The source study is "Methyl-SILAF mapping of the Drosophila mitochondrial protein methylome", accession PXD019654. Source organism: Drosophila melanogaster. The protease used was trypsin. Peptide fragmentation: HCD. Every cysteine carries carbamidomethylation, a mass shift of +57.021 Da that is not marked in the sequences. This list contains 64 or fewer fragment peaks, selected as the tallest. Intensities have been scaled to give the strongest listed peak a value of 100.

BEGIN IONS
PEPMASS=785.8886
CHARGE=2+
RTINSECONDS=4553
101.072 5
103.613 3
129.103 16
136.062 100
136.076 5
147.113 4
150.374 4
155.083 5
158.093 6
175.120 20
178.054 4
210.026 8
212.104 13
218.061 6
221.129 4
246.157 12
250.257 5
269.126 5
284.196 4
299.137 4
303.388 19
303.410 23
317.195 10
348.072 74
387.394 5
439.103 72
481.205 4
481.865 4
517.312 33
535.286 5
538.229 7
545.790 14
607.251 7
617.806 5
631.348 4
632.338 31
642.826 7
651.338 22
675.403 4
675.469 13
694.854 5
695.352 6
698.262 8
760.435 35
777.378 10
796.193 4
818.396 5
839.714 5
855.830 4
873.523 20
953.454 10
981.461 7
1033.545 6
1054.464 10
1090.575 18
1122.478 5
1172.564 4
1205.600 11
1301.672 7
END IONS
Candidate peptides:
1. [-17.0265]-QASPNGCIKDSLAAR (secure, 99%)
PTMs: cyclisation to pyroglutamate on the N-terminus
Formula: C64H107N21O23S
Mass error: +3.6 ppm
Intensity explained: 40%
Bonds covered: 11 of 14
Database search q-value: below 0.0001
Measured neutral mass: 1569.763 Da
Peaks accounted for:
mz,ion
760.435,y7
517.312,y5
632.338,y6
651.338,y12^2+
175.120,y1
873.523,y8
1090.575,y10
545.790,y10^2+
246.157,y2
777.378,p-NH3^2+
1054.464,b10
317.195,y3
698.262,b7
538.229,b6
1301.672,y12
642.826,y12-NH3^2+
695.352,y13^2+ iso1
1033.545,y9
158.093,y1-NH3
155.083,a2
694.854,y13^2+
269.126,int(PNG)
101.072,immonium Q
481.205,b5
299.137,int(SPN)